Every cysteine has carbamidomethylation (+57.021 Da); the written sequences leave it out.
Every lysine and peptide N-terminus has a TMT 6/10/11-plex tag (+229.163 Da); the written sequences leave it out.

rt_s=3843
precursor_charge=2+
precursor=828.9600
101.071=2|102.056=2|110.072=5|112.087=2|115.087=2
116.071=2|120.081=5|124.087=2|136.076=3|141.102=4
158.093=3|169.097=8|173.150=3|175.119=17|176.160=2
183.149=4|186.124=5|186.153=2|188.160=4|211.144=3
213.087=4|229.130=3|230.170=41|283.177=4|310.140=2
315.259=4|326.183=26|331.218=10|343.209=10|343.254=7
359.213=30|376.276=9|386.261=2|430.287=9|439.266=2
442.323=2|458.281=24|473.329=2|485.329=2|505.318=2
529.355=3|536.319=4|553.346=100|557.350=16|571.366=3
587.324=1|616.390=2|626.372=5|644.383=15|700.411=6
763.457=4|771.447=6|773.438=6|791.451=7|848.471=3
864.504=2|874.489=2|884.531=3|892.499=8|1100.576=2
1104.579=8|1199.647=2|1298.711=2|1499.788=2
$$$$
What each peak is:
  175.119 y1+
  343.209 y3+
  553.346 y5+
  1100.576 y10+
  1199.647 y11+
  1298.711 y12+
  359.213 b1+
  458.281 b2+
  557.350 b3+
  644.383 b4+
  791.451 b5+
  892.499 b6+
  1104.579 b8+
  158.093 y1-NH3+
  229.130 y2-NH3+
  326.183 y3-NH3+
  439.266 y4-NH3+
  536.319 y5-NH3+
  848.471 y8-H2O+
  626.372 b4-H2O+
  773.438 b5-H2O+
  874.489 b6-H2O+
  331.218 a1+
  430.287 a2+
  529.355 a3+
  616.390 a4+
  763.457 a5+
  864.504 a6+
  141.102 int(PA-CO)
  169.097 int(PA)
  183.149 int(PL-CO)
  211.144 int(PL)
  213.087 int(PD)
  310.140 int(PDP)
  102.056 Imm-E
  112.087 Imm-R-NH3
  120.081 Imm-F
  230.170 intact tag
Likeliest peptide: EVVSFTPDPLPAR
Probability: 90%
Elemental formula: C73[13C]4H122N17[15N]O22
Error: -1.9 ppm
Share of listed intensity explained: 82%
Bond coverage: 9 of 12
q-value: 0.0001
Protein match: Cytosolic endo-beta-N-acetylglucosaminidase (Engase, Q8BX80)
Protein positions: 53-65
Organism: Mus musculus
Neutral mass: 1655.905 Da

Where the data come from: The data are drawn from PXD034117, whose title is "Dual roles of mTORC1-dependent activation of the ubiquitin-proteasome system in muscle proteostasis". The origin of the sample is Mus musculus. For digestion, trypsin was used. The peptides were measured on Q Exactive HF.